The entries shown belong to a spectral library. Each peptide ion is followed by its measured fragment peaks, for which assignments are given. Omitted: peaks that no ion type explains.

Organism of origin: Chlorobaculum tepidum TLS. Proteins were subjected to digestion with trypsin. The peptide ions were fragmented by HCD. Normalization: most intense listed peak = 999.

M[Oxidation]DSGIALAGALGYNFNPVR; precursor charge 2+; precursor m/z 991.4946
197.1282 79 PV internal
199.0711 136 b2-CH4SO
242.1503 110 GIA internal
263.0696 404 b2
350.1002 116 b3
354.2130 188 y3-NH3
371.2402 205 y3
389.1136 156 b4-H2O
407.1234 214 b4
468.2560 172 y4-NH3
485.2840 89 y4
527.2480 160 b6-CH4SO
591.2463 88 b6
746.3964 181 y6
966.4788 541 y8
1079.5640 373 y9
1150.6003 206 y10
1207.6215 999 y11
1278.6575 736 y12
1279.6616 946 y12 isotope
1391.7428 392 y13
1392.7450 549 y13 isotope
1462.7776 730 y14
Reliability: confident, 99%

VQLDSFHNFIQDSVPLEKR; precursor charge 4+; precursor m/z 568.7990
183.1487 93 PL-CO internal
197.1280 87 VP internal
211.1074 113 b2-NH3
211.1439 74 PL internal
228.1339 229 b2
242.1495 105 QL internal
244.0926 69 QD internal
303.2137 148 y2
310.2125 82 VPL internal
321.7003 354 y5 2+
432.2563 89 y3
545.3411 116 y4
642.3931 999 y5
828.4932 78 y7
943.5193 84 y8
1071.5804 56 y9
1088.5187 77 b9
1201.5955 76 b10
Reliability: confident, 99%